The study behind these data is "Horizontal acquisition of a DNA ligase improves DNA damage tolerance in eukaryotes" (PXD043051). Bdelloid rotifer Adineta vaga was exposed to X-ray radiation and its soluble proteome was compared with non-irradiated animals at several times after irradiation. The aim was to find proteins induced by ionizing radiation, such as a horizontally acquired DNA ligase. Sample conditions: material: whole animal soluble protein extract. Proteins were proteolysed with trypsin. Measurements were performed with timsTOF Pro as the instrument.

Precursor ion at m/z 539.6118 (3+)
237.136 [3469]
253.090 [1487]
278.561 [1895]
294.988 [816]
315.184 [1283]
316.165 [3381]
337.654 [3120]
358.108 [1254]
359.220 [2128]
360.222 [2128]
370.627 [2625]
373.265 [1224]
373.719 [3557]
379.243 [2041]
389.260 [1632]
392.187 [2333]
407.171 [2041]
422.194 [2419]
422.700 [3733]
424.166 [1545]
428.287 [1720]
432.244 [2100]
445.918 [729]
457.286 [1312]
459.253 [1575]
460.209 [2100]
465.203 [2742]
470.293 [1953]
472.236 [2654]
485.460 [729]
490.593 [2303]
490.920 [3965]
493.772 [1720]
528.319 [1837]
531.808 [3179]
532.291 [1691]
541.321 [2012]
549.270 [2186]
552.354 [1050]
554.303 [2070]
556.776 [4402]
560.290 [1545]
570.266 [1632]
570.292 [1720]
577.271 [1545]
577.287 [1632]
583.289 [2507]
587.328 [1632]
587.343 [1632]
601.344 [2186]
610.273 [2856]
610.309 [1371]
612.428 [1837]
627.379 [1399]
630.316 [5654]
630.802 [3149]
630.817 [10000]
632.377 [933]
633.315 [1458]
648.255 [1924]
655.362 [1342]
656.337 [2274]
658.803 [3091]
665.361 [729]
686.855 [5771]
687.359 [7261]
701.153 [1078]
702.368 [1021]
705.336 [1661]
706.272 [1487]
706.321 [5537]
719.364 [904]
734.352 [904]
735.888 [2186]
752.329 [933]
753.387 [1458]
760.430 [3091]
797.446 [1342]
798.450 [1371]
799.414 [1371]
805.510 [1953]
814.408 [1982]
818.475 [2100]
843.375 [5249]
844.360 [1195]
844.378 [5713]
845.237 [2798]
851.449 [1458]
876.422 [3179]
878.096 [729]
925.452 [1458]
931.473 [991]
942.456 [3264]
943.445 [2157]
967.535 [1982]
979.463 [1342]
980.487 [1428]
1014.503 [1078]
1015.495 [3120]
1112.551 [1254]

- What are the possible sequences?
  #1 FPLFVAVHEIC[+57.0215]ER 0.99

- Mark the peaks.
  y4 (577.271) | y5 (706.321) | y6 (843.375) | y6(2+) (422.194) | y7 (942.456) | y9 (1112.551) | y9(2+) (556.776) | y10(2+) (630.316) | y11(2+) (686.855) | y12(3+) (490.593) | y11(2+) M+1 (687.359)